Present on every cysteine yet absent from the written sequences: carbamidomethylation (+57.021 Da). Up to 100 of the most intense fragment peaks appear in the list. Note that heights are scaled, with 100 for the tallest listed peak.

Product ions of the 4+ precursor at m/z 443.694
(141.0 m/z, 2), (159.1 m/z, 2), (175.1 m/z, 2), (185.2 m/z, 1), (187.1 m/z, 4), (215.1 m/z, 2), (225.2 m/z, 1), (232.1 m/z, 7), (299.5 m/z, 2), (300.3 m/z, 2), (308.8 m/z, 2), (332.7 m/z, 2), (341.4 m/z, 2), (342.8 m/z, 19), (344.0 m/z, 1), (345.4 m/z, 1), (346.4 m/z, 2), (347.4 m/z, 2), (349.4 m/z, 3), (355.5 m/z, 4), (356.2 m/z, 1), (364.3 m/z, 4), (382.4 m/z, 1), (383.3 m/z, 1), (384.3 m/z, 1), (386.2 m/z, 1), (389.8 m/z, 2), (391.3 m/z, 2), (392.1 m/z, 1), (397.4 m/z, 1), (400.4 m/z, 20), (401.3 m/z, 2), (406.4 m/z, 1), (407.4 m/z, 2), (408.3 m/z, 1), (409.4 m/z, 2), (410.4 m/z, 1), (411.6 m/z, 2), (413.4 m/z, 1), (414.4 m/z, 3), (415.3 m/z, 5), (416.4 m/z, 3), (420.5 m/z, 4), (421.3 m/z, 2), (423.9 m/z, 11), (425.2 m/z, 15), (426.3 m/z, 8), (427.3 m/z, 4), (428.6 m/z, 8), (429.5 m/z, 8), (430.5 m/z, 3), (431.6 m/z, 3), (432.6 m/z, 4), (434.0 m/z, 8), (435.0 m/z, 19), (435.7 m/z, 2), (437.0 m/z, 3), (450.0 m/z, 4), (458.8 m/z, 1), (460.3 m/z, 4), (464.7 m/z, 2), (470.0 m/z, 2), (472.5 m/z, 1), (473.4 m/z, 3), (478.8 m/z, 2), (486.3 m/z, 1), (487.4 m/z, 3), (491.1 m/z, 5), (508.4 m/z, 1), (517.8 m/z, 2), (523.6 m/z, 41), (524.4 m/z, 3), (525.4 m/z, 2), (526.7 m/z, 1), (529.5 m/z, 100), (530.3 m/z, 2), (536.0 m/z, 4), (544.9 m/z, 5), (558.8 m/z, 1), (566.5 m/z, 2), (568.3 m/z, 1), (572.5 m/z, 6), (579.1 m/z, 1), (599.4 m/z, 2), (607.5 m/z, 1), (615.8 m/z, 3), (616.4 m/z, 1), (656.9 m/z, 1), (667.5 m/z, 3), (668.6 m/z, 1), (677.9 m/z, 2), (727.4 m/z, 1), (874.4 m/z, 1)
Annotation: 159.1: a2; 187.1: b2; 232.1: y2; 342.8: y6²⁺; 400.4: y7²⁺; 429.5: b7-NH3²⁺; 460.3: y4; 487.4: b8²⁺; 523.6: y9²⁺; 529.5: y13³⁺; 544.9: b9²⁺
Proposed sequence: GEDHCQFVDSHLDGR
Est. probability: 0.99
PTMs: only the fixed ones; Calculated mass: 1770.7380 Da; Bond coverage: 6 of 14; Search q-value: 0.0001; From protein: Fibronectin type III domain-containing protein 1 (FNDC1, Q4ZHG4); Location: 1828-1842; Organism: Homo sapiens; Precursor neutral mass: 1770.747 Da; Residues the ladder does not order: G1-E2, D3-Q6, F7-V8, S10-H11, L12-D13, G14-R15

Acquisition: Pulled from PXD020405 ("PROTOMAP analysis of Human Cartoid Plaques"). Sampled organism(s): Homo sapiens. Recorded for this sample: material: carotid atherosclerotic plaque tissue; clinical group: carotid atherosclerosis; method: SDS-PAGE in-gel tryptic digest, label-free LC-MS/MS; fraction: gel band 1. Proteolysis: trypsin. Method used for fragmentation: CID. Fragment masses are of low resolution, good to about 0.5 m/z.